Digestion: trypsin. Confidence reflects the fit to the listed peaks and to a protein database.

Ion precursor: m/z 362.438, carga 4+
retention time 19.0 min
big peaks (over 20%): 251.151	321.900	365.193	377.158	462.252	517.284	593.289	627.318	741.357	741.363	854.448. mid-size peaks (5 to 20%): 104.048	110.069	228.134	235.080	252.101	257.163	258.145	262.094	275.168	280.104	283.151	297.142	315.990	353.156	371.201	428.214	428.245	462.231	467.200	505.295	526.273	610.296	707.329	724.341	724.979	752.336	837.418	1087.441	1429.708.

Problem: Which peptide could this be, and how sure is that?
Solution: {"IHNPMINTNHQK": 0.99}

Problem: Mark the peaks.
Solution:
* 854.448 = y7
* 365.193 = b3
* 251.151 = b2
* 462.252 = b4
* 741.363 = y6
* 593.289 = b5
* 627.318 = y5
* 724.341 = y6-NH3
* 110.069 = immonium H
* 467.200 = int(NTNH)
* 258.145 = y2-NH3
* 837.418 = y7-NH3
* 275.168 = y2
* 353.156 = int(TNH)
* 610.296 = y5-NH3
* 257.163 = y2-H2O
* 228.134 = int(IN)
* 526.273 = y4
* 297.142 = b5(2+)

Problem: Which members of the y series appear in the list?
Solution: y2, y4, y5, y6 and y7.

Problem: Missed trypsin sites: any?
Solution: None present.